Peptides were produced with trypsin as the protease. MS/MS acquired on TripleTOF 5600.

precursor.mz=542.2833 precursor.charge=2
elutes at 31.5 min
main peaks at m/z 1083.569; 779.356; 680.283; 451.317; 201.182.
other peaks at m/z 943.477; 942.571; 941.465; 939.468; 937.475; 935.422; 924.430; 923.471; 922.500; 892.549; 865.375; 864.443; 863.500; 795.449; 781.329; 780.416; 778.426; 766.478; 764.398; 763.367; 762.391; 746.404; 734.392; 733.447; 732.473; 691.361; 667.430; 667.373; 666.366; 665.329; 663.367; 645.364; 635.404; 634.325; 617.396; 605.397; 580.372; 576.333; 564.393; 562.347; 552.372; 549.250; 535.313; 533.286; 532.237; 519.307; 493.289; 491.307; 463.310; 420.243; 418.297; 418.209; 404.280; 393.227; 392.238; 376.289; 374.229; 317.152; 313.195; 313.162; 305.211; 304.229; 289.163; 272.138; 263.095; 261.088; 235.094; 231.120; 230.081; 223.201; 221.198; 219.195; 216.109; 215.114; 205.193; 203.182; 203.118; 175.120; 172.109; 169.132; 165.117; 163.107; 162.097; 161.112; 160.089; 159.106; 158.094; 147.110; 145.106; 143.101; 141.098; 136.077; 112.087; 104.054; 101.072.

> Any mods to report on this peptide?
Yes, namely an iTRAQ 8-plex tag on the N-terminus.

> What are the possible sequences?
(itraq8)-VMMEGGR
Certainty: very likely
Runners-up: n/a

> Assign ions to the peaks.
104.054 M immonium
112.087 R-NH3 immonium
158.094 y1-NH3
175.120 y1
215.114 y2-NH3
272.138 y3-NH3
289.163 y3
376.289 a1
404.280 b1
418.209 y4
533.286 precursor-H2O 2+
535.313 b2
549.250 y5
666.366 b3
680.283 y6
1083.569 precursor

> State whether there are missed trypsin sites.
Zero missed sites.